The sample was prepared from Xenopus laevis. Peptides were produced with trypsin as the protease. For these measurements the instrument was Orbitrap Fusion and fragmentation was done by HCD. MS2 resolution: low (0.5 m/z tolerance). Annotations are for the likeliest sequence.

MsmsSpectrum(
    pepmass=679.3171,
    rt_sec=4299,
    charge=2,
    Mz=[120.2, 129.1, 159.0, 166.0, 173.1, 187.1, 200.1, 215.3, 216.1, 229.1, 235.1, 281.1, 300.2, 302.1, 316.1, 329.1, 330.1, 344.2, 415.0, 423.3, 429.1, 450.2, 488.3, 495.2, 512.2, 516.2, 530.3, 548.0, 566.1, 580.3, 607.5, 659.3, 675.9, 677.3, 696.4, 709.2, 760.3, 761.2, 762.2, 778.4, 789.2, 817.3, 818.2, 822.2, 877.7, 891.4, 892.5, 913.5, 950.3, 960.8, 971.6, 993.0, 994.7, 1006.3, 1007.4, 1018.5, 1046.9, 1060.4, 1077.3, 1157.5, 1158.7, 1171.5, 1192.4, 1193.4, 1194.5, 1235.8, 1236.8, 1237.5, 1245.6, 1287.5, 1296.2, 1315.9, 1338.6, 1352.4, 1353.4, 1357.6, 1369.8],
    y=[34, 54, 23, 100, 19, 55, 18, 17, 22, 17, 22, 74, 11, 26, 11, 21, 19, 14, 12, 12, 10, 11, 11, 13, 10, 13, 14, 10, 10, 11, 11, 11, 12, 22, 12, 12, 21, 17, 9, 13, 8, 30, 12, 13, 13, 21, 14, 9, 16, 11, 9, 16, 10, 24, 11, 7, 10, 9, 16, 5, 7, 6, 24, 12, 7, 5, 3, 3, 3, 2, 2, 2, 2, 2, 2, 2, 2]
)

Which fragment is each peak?
- 166.0: y1
- 281.1: y2
- 120.2: imm. F
- 1192.4: b11
- 677.3: b6
- 891.4: b8
- 760.3: b7-H2O
- 200.1: b2
- 1077.3: b10
- 892.5: b8 isotope
- 530.3: b5
- 778.4: b7
- 1193.4: b11 isotope
- 580.3: y5
- 659.3: b6-H2O
- 429.1: b4
- 512.2: b5-H2O
- 1060.4: b10-NH3

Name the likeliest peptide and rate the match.
AKDNTFTLDADF, 99%

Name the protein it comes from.
ribonucleoside-diphosphate reductase (rrm2b.S, Q8AVY2), residues 375 to 386.